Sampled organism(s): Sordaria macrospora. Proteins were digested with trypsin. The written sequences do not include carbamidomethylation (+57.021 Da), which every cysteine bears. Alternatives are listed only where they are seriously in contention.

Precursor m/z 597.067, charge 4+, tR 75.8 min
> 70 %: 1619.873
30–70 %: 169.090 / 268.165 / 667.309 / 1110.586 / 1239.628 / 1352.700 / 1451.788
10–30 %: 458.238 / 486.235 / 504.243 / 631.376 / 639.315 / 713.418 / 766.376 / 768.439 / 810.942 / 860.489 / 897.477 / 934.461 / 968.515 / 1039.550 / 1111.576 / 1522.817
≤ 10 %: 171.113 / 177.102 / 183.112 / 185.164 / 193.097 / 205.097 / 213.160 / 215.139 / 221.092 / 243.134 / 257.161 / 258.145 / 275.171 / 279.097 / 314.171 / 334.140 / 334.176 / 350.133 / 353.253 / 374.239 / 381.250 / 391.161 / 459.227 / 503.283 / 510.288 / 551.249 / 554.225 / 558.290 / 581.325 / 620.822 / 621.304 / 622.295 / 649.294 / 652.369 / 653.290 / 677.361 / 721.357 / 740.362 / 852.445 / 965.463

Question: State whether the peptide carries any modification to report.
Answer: No, none.

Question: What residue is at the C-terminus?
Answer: K, that is, lysine.

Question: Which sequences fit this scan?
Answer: LGFADYVPAVLEAAAEHKEVQK
Confidence: confident
Lower-ranked matches: n/a

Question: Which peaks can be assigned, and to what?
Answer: 275.171 (y_2 +QK), 374.239 (y_3 +V), 503.283 (y_4 +E), 631.376 (y_5 +K), 768.439 (y_6 +H), 897.477 (y_7 +E), 968.515 (y_8 +A), 1039.550 (y_9 +A), 1110.586 (y_10 +A), 1239.628 (y_11 +E), 1352.700 (y_12 +L), 1451.788 (y_13 +V), 1522.817 (y_14 +A), 1619.873 (y_15 +P), 171.113 (b_2 +LG), 504.243 (b_5 +FAD), 667.309 (b_6 +Y), 766.376 (b_7 +V), 934.461 (b_9 +PA), 257.161 (y_2-H2O), 258.145 (y_2-NH3), 486.235 (b_5-H2O), 649.294 (b_6-H2O), 639.315 (a_6), 177.102 (int. GF-CO), 185.164 (int. VL-CO), 205.097 (int. GF), 213.160 (int. VL), 215.139 (int. LE-CO), 243.134 (int. LE), 268.165 (int. VPA), 279.097 (int. DY), 314.171 (int. LEA), 334.140 (int. FAD), 350.133 (int. ADY), 381.250 (int. PAVL), 391.161 (int. GFAD), 510.288 (int. PAVLE), 581.325 (int. PAVLEA)